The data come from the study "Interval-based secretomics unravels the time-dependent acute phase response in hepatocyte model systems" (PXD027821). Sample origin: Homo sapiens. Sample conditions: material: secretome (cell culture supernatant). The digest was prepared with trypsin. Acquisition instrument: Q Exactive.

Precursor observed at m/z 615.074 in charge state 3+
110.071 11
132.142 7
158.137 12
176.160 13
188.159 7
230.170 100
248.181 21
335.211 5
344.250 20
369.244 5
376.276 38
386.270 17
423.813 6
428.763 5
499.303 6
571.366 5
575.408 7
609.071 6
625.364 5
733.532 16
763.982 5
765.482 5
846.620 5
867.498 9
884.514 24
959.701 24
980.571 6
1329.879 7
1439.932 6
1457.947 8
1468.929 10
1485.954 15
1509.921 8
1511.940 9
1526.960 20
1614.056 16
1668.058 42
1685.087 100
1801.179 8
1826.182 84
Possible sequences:
1. (+229.16)-RQGALELIK(+229.16)K(+229.16) [99%]
Modifications: a TMT 6/10/11-plex tag on the N-terminus, a TMT 6/10/11-plex tag on K9 and a TMT 6/10/11-plex tag on K10
Chemical formula: C75[13C]12H154N19[15N]3O20
Calculated monoisotopic mass: 1842.2023 Da
Share of listed intensity explained: 38%
Backbone bonds with an ion: 6 of 9
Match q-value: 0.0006
Species: Homo sapiens
Residues the ladder does not order: G3-E6
Identified fragments: y(1) at 376.276, y(2) at 733.532, y(3) at 846.620, y(3)++ at 423.813, y(4) at 959.701, y(8) at 1329.879, y(9) at 1457.947, b(1) at 386.270, b(6) at 884.514, b(7)++ at 499.303, y(9)-H2O at 1439.932, b(4)-NH3 at 625.364, b(7)-NH3 at 980.571, p-H2O+++ at 609.071, intact tag at 230.170